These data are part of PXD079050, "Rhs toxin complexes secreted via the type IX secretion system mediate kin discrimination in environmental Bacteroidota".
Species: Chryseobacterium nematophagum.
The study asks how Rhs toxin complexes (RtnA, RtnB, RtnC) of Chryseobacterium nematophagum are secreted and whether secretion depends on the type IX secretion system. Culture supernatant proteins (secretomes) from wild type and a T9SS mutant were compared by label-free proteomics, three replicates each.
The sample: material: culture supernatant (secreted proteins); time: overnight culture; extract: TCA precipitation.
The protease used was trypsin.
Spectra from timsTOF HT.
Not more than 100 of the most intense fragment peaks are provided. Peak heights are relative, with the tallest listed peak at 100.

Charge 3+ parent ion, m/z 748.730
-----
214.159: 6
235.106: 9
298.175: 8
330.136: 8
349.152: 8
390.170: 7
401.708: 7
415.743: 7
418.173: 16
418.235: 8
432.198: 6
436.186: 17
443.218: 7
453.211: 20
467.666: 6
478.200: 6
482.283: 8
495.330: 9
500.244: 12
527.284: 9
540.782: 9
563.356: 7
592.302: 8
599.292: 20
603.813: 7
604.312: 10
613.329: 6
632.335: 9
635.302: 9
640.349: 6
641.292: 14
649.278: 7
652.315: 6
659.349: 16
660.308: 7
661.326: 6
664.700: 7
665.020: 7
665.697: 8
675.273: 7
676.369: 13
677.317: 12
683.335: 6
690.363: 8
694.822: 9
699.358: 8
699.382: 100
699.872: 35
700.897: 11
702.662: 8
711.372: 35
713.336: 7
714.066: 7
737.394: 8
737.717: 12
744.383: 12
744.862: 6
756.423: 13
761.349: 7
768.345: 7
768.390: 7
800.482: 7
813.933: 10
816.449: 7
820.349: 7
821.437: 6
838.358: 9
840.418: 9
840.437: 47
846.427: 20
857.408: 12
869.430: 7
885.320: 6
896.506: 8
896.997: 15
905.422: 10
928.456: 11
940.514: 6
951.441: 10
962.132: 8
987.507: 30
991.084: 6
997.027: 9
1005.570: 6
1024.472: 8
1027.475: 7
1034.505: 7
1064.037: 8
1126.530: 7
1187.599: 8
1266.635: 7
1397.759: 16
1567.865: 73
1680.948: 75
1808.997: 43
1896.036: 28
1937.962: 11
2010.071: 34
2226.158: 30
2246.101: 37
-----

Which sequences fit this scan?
{"SFNSQIGLPLSIFQINNSHK": "firm"}

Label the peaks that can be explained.
699.382  y12²⁺
1680.948  y15
1567.865  y14
840.437  y7
1808.997  y16
2010.071  y18
987.507  y8
1896.036  y17
599.292  y5
436.186  b4
418.173  b4-H2O
1397.759  y12
677.317  b6
997.027  y18-NH3²⁺
235.106  b2
896.506  y16-NH3²⁺
349.152  b3
298.175  int PLS
660.308  b6-NH3

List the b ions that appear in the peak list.
b2, b3, b4 and b6.

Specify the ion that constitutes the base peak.
The signal at m/z 699.382 corresponds to y12²⁺, namely the last 12 residues (PLSIFQINNSHK), charge 2+.

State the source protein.
Alanine racemase (D1631_03230, A0A3M7TDE1), residues 138 to 157 (shared; other genes: 1).